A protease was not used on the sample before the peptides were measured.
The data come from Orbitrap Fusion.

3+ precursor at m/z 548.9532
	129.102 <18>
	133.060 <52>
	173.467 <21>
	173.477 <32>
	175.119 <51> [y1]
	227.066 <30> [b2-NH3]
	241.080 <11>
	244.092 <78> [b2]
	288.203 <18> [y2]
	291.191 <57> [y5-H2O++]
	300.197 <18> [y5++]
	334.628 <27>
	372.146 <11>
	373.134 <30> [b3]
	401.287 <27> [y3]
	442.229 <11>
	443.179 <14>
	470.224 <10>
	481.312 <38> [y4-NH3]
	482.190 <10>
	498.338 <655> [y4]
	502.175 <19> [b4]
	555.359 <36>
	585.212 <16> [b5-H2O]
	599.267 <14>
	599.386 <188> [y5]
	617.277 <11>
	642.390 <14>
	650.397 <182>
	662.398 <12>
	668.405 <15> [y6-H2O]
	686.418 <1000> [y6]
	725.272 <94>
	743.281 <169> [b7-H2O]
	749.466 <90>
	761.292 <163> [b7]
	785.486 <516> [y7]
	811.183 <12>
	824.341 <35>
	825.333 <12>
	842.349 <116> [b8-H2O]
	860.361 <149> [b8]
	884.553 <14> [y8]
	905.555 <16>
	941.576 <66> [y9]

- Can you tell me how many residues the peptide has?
  Peptide length = 15 residues.

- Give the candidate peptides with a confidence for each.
  DQEETTGVVSTPLIR
Posterior probability: 0.99

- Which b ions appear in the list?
  b2, b3, b4, b7 and b8.

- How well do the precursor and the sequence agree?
  A theoretical m/z of 548.9528 puts the error at +0.7 ppm.

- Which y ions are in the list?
  y1, y2, y3, y4, y5, y6, y7, y8 and y9.